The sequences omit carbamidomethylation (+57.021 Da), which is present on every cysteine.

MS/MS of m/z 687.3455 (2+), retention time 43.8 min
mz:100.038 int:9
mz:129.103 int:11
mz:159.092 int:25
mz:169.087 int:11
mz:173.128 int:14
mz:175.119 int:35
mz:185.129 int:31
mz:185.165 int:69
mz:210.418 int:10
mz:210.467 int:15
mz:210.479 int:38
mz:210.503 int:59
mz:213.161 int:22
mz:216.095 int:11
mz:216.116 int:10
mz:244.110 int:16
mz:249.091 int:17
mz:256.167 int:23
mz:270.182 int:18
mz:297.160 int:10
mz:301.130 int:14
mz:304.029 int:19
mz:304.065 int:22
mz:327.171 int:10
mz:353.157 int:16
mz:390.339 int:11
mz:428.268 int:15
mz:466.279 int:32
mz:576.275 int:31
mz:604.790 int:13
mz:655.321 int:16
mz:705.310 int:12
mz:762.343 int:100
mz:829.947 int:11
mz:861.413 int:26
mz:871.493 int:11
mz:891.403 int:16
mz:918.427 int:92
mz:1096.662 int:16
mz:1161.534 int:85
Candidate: LVGWGVGESAQDR (99%)
Elemental formula: C59H92N18O20 | Theoretical neutral mass: 1372.6735 Da | Matched intensity: 56% | Backbone bonds with an ion: 8 of 12 | Protein: Dihydropteroate synthase (TGME49_259550, A0A125YMN5) | Protein positions: 662-674 | Taxon: Toxoplasma gondii | Observed mass: 1372.676 Da
What each peak is:
mz:100.038 int:9 <n/a>
mz:129.103 int:11 <n/a>
mz:159.092 int:25 <immonium W>
mz:169.087 int:11 <n/a>
mz:173.128 int:14 <n/a>
mz:175.119 int:35 <y1>
mz:185.129 int:31 <n/a>
mz:185.165 int:69 <a2>
mz:210.418 int:10 <n/a>
mz:210.467 int:15 <n/a>
mz:210.479 int:38 <n/a>
mz:210.503 int:59 <n/a>
mz:213.161 int:22 <b2>
mz:216.095 int:11 <n/a>
mz:216.116 int:10 <int. GW-CO>
mz:244.110 int:16 <int. GW>
mz:249.091 int:17 <n/a>
mz:256.167 int:23 <n/a>
mz:270.182 int:18 <b3>
mz:297.160 int:10 <n/a>
mz:301.130 int:14 <int. GWG>
mz:304.029 int:19 <n/a>
mz:304.065 int:22 <n/a>
mz:327.171 int:10 <n/a>
mz:353.157 int:16 <y6^2+>
mz:390.339 int:11 <n/a>
mz:428.268 int:15 <n/a>
mz:466.279 int:32 <n/a>
mz:576.275 int:31 <y5>
mz:604.790 int:13 <n/a>
mz:655.321 int:16 <n/a>
mz:705.310 int:12 <y6>
mz:762.343 int:100 <y7>
mz:829.947 int:11 <n/a>
mz:861.413 int:26 <y8>
mz:871.493 int:11 <n/a>
mz:891.403 int:16 <n/a>
mz:918.427 int:92 <y9>
mz:1096.662 int:16 <n/a>
mz:1161.534 int:85 <y11>

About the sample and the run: The sample is from Toxoplasma gondii. Parasite lysates immunoprecipitated with anti-Ty or anti-myc on protein A beads; iST kit (IP) or urea/trypsin in-solution digestion (input); nanoLC C18 90 min gradient, Q Exactive HF, data-dependent HCD. Proteins were digested with trypsin. Instrument used: Q Exactive HF.